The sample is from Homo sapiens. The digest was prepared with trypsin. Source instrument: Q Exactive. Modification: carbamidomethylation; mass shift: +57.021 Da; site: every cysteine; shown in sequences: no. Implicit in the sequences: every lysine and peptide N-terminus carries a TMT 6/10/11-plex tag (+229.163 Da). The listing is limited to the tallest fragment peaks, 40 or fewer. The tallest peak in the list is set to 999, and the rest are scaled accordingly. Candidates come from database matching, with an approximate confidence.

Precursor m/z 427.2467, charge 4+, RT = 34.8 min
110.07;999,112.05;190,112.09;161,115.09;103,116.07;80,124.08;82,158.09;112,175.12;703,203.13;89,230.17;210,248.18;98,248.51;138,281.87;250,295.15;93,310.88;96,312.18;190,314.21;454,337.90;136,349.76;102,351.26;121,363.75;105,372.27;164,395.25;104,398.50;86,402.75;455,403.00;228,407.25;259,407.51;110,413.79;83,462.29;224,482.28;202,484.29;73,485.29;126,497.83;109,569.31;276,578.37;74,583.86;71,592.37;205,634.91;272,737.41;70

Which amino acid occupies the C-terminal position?
It is arginine (R).

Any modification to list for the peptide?
Yes. Modification(s): phosphorylation on S4.

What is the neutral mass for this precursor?
1704.958 Da, which is the difference m/z − 1.00728 multiplied by 4.

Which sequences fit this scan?
KRQS[Phospho]VSGLHR
Confidence in the match: 90%
Not ruled out: KRQSVS[Phospho]GLHR (10%)
The peaks do not settle the modification site.

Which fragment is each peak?
H immonium	110.07
R-NH3 immonium	112.09
y(1)-NH3	158.09
y(1)	175.12
whole tag	230.17
b(2)+++	248.51
y(2)-NH3	295.15
y(2)	312.18
b(2)-NH3++	363.75
b(2)++	372.27
precursor-H3PO4++++	402.75
precursor-H3PO4++++ 13C	403.00
y(3)-H2O	407.25
y(4)	482.28
y(5)	569.31
b(7)-H3PO4++	592.37
y(7)-H3PO4	737.41

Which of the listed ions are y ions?
y1, y2, y4 and y5.

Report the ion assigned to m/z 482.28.
m/z 482.28 is identified as y(4), representing the last 4 residues (GLHR), charge 1+.